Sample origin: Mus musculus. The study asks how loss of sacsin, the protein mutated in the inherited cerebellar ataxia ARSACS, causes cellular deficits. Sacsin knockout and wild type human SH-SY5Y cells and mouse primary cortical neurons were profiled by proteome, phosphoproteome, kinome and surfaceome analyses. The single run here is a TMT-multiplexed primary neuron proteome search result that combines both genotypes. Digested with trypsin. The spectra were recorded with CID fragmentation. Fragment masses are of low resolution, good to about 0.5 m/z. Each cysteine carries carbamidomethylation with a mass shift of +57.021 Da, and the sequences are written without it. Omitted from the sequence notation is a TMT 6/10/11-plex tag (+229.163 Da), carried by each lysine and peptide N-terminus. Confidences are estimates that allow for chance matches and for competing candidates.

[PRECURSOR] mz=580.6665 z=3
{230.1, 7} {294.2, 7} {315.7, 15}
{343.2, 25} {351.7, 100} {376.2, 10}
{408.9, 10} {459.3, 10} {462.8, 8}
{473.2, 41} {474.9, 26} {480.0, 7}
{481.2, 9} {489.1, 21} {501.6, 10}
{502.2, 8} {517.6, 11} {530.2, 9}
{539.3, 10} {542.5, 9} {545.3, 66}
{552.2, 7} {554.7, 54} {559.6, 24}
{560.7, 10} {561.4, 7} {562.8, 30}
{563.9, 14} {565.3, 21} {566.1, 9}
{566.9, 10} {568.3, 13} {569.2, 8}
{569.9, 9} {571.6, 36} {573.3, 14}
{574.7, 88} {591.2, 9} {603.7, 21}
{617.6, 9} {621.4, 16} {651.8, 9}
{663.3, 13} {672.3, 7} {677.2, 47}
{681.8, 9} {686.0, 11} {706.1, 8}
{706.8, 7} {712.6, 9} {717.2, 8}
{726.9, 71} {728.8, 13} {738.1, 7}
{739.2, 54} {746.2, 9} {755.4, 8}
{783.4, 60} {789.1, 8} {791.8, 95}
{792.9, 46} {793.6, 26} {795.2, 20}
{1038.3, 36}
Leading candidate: KDNEGFGFVLR
Posterior probability: 99%
Theoretical neutral mass: 1738.9772 Da; Explained intensity: 37%; Organism: Mus musculus; Measured neutral mass: 1738.978 Da; Order not fixed by the main ion series: F6-G7
Assignments: 462.8 [y8²⁺]; 1038.3 [y9 +N]; 294.2 [b1²⁺ +K]; 351.7 [b2²⁺ +D]; 408.9 [b3²⁺ +N]; 473.2 [b4²⁺ +E]; 502.2 [b5²⁺ +G]; 603.7 [b7²⁺ +FG]; 677.2 [b8²⁺ +F]; 726.9 [b9²⁺ +V]; 783.4 [b10²⁺ +L]; 559.6 [a1]; 574.7 [parent-H2O³⁺]